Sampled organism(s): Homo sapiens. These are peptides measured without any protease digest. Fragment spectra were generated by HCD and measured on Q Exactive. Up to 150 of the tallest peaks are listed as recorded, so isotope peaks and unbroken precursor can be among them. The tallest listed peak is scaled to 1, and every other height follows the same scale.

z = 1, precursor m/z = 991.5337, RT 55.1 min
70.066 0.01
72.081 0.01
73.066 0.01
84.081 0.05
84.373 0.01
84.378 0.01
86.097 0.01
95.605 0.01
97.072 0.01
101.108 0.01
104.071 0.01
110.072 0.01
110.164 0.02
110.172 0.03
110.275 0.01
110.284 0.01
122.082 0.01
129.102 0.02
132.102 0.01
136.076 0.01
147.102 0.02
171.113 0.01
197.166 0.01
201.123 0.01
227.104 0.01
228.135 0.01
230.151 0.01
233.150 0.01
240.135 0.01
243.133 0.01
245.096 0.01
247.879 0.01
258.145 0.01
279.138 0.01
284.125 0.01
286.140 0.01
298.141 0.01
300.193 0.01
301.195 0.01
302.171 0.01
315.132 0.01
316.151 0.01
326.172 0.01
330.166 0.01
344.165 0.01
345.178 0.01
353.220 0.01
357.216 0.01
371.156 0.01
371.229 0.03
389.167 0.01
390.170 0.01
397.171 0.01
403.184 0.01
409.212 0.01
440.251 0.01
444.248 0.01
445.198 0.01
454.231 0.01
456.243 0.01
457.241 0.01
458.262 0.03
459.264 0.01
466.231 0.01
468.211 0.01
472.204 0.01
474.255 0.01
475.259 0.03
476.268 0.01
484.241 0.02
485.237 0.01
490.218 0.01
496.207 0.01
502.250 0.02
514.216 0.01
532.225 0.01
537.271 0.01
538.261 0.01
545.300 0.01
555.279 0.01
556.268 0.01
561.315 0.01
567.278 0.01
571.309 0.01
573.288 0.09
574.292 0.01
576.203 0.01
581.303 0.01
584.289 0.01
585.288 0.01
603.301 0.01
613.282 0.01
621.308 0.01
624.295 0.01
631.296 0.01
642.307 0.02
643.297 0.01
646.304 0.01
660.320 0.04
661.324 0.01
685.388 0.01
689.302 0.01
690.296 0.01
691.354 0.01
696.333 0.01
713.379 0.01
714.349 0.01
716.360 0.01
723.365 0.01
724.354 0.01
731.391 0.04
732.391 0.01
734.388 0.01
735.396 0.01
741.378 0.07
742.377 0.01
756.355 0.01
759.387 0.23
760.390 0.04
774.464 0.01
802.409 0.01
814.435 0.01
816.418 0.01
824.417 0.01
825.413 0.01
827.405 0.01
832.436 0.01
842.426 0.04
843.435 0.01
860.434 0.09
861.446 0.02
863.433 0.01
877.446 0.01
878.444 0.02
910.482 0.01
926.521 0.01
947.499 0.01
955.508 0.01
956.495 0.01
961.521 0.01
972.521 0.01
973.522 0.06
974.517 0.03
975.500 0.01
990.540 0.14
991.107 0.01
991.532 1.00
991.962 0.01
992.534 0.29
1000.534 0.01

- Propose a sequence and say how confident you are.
  KELSDSVTL
Chance of being right: 99%

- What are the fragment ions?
  72.08 [imm V], 84.08 [imm K-NH3], 86.10 [imm L/I], 101.11 [a1], 132.10 [y1], 201.12 [internal LS], 230.15 [a2], 233.15 [y2], 243.13 [internal EL], 258.15 [b2], 298.14 [internal LSD-H2O], 316.15 [internal LSD], 330.17 [internal ELS], 371.23 [b3], 389.17 [internal SDSV], 390.17 [internal SDSV M+1], 403.18 [internal LSDS], 440.25 [b4-H2O], 458.26 [b4], 459.26 [b4 M+1], 555.28 [b5-H2O], 573.29 [b5], 574.29 [b5 M+1], 603.30 [y6-H2O], 621.31 [y6], 642.31 [b6-H2O], 643.30 [b6-NH3], 660.32 [b6], 661.32 [b6 M+1], 731.39 [a7], 732.39 [a7 M+1], 734.39 [y7], 735.40 [y7 M+1], 741.38 [b7-H2O], 742.38 [b7-H2O M+1], 759.39 [b7], 760.39 [b7 M+1], 832.44 [a8], 842.43 [b8-H2O], 843.44 [b8-H2O M+1], 860.43 [b8], 863.43 [y8], 973.52 [precursor-H2O], 974.52 [precursor-H2O M+1], 991.53 [precursor], 992.53 [precursor M+1]

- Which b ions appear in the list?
  b2, b3, b4, b5, b6, b7 and b8.

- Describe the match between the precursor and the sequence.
  Theoretical m/z = 991.5306, thus error = +3.1 ppm.